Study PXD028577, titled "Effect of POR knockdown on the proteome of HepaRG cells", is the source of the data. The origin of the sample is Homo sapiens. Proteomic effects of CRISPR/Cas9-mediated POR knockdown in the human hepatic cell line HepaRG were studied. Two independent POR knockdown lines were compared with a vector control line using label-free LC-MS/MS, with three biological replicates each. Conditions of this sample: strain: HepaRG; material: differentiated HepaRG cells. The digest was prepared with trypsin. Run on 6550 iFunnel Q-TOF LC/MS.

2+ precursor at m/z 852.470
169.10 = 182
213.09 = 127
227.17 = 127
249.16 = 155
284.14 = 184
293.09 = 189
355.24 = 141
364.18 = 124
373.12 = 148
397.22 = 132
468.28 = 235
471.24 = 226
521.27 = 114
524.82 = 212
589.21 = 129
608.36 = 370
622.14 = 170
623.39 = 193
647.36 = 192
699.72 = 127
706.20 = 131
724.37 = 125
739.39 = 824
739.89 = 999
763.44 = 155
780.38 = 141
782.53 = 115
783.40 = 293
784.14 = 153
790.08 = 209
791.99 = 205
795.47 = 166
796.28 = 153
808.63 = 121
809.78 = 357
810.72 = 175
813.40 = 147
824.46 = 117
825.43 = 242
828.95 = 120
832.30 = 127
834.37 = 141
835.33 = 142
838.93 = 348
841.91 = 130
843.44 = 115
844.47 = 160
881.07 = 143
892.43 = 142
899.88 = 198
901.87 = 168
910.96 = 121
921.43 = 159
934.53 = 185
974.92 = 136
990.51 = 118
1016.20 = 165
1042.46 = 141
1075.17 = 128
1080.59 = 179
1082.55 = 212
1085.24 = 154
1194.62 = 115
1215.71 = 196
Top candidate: LLPWLEASFTAASLGK [90%]
Modifications: none; Matched intensity: 19%; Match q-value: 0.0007; Protein: Mitochondria-eating protein (SPATA18, Q8TC71); Taxon: Homo sapiens; Order taken from the database: P3-W4, E6-F9, T10-K16
Peak labels: b5 (623.39) | y7 (647.36) | y14^2+ (739.39) | y14^2+ isotope (739.89) | y12 (1194.62)